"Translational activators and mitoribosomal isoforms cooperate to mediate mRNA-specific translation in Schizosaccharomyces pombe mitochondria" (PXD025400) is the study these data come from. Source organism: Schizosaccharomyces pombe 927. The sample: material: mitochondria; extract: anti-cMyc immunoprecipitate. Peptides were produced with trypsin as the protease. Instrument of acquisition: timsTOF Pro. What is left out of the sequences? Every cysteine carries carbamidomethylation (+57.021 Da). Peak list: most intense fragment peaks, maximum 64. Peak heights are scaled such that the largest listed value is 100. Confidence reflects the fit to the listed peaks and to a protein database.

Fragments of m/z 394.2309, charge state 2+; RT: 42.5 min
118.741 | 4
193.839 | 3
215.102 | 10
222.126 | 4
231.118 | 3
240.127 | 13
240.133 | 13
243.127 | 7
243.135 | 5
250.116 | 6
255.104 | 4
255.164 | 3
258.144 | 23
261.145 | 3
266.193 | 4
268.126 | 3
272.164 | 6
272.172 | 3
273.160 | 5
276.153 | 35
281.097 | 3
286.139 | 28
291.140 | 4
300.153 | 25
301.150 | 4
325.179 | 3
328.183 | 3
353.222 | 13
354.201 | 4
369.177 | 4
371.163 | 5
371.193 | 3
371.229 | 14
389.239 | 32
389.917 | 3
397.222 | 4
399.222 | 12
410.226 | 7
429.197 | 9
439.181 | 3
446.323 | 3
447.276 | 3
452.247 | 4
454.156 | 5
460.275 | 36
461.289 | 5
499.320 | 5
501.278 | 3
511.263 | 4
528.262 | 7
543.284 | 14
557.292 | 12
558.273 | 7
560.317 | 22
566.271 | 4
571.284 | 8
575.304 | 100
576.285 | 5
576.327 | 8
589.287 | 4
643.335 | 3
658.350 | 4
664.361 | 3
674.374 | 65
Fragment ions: y2 +EK (276.153), y3 +L (389.239), y4 +A (460.275), y5 +D (575.304), y6 +V (674.374), b3 +LVD (328.183), b4 +A (399.222), y2-H2O (258.144), y3-H2O (371.229), y4-NH3²⁺ (222.126), y5-H2O (557.292), y5-NH3 (558.273), internal VD (215.102), internal LE (243.135), internal VDA (286.139), internal DAL (300.153), internal DALE (429.197)
Putative peptide: LVDALEK
Conf.: firm
Not ruled out: none in contention
Modified residues: none
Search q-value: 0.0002
Organism: Schizosaccharomyces pombe
Order taken from the database: E6-K7